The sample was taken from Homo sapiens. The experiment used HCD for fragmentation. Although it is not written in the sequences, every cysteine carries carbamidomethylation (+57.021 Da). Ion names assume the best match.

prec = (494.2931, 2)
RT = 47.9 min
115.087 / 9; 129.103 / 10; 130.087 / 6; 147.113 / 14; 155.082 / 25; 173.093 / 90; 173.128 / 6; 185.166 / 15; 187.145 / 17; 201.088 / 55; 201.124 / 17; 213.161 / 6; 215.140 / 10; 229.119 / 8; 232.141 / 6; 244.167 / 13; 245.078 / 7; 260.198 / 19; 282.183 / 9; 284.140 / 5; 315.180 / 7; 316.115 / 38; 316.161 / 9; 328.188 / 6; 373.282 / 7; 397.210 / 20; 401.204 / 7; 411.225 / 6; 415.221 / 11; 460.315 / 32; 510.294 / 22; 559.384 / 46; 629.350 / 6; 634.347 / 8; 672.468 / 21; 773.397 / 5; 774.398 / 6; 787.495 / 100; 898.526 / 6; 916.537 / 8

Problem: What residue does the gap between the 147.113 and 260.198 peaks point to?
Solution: A difference of 113.085 is observed; it matches leucine or isoleucine (L/I), residue mass 113.084.

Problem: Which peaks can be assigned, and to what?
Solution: y1-H2O at 129.103, y1-NH3 at 130.087, y1 at 147.113, a2 at 173.093, int(SI-CO) at 173.128, int(IV-CO) at 185.166, b2 at 201.088, int(SI) at 201.124, int(IV) at 213.161, int(DI) at 229.119, int(ED) at 245.078, y2 at 260.198, b3 at 316.115, int(DIV) at 328.188, y3 at 373.282, int(DIVS) at 415.221, y4 at 460.315, y5 at 559.384, y6 at 672.468, y7 at 787.495, y8-H2O at 898.526, y8 at 916.537

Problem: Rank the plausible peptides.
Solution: AEDIVSIIK [firm, 99%]

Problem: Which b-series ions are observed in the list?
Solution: b2 and b3.

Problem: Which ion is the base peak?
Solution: The ion y7 accounts for m/z 787.495: the last 7 residues (DIVSIIK), charge 1+.